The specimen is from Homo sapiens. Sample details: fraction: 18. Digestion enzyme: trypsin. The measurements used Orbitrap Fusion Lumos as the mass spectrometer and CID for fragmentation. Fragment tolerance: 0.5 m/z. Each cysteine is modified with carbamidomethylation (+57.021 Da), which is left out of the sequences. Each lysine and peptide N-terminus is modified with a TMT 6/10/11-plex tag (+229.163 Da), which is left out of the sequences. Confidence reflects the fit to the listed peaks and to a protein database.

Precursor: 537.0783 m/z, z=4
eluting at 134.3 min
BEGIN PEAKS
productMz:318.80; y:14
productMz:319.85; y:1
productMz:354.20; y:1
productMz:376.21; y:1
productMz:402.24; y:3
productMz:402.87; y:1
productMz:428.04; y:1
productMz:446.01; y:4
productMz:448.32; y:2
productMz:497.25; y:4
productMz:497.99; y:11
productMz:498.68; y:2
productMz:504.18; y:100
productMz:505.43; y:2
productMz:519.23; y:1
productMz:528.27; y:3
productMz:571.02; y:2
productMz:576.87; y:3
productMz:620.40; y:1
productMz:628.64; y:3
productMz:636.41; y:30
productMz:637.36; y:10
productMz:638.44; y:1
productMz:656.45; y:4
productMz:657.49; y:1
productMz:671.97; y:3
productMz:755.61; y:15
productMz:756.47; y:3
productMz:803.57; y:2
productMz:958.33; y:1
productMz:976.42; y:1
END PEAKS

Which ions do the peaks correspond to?
636.41 y3; 318.80 y3++; 571.02 y5++; 671.97 y7++; 656.45 b4; 402.24 b5++; 446.01 b6++; 576.87 b8++; 755.61 b9++; 637.36 y3 M+1; 657.49 b4 M+1

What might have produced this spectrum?
IVTLFSDFKPYK - very high, 99%

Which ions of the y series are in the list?
y3, y5 and y7.